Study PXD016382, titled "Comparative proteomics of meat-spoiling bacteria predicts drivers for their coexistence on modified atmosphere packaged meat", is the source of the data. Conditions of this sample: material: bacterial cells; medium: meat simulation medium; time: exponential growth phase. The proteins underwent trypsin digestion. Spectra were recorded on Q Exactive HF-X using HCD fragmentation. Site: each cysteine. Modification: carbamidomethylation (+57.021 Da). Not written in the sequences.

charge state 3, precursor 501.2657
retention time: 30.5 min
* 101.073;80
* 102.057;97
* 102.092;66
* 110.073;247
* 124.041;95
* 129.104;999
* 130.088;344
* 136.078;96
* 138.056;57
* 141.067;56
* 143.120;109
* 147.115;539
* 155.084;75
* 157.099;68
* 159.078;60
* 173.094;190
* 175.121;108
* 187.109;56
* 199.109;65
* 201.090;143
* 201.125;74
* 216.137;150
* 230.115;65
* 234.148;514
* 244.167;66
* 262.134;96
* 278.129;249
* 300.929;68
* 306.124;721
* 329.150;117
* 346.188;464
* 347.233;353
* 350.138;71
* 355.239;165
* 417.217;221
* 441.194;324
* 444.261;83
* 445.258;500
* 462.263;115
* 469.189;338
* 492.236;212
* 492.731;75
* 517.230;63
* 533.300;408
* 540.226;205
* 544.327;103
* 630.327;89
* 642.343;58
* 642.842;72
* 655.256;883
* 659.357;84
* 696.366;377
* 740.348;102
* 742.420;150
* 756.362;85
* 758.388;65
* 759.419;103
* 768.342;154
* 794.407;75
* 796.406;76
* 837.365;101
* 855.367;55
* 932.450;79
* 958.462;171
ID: AEQIKN(deam)GTDVVGNR
Est. probability: 95%
PTMs: deamidation on N6
Formula: C61H104N20O24
Explained intensity: 19%
Bonds covered: 8 of 13
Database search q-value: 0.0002
Measured neutral mass: 1500.775 Da
Fragment annotation:
* 101.073;80 [imm Q]
* 102.057;97 [imm E]
* 102.092;66 [unknown]
* 110.073;247 [unknown]
* 124.041;95 [unknown]
* 129.104;999 [unknown]
* 130.088;344 [unknown]
* 136.078;96 [unknown]
* 138.056;57 [unknown]
* 141.067;56 [unknown]
* 143.120;109 [unknown]
* 147.115;539 [unknown]
* 155.084;75 [unknown]
* 157.099;68 [unknown]
* 159.078;60 [unknown]
* 173.094;190 [a2]
* 175.121;108 [y1]
* 187.109;56 [unknown]
* 199.109;65 [unknown]
* 201.090;143 [b2]
* 201.125;74 [unknown]
* 216.137;150 [unknown]
* 230.115;65 [unknown]
* 234.148;514 [unknown]
* 244.167;66 [unknown]
* 262.134;96 [unknown]
* 278.129;249 [unknown]
* 300.929;68 [unknown]
* 306.124;721 [unknown]
* 329.150;117 [b3]
* 346.188;464 [y3]
* 347.233;353 [unknown]
* 350.138;71 [unknown]
* 355.239;165 [unknown]
* 417.217;221 [unknown]
* 441.194;324 [unknown]
* 444.261;83 [unknown]
* 445.258;500 [y4]
* 462.263;115 [unknown]
* 469.189;338 [unknown]
* 492.236;212 [unknown]
* 492.731;75 [unknown]
* 517.230;63 [unknown]
* 533.300;408 [unknown]
* 540.226;205 [unknown]
* 544.327;103 [y5]
* 630.327;89 [unknown]
* 642.343;58 [y12-H2O^2]
* 642.842;72 [y12-NH3^2]
* 655.256;883 [unknown]
* 659.357;84 [y6]
* 696.366;377 [unknown]
* 740.348;102 [unknown]
* 742.420;150 [unknown]
* 756.362;85 [unknown]
* 758.388;65 [unknown]
* 759.419;103 [unknown]
* 768.342;154 [unknown]
* 794.407;75 [unknown]
* 796.406;76 [unknown]
* 837.365;101 [unknown]
* 855.367;55 [unknown]
* 932.450;79 [y9]
* 958.462;171 [b9]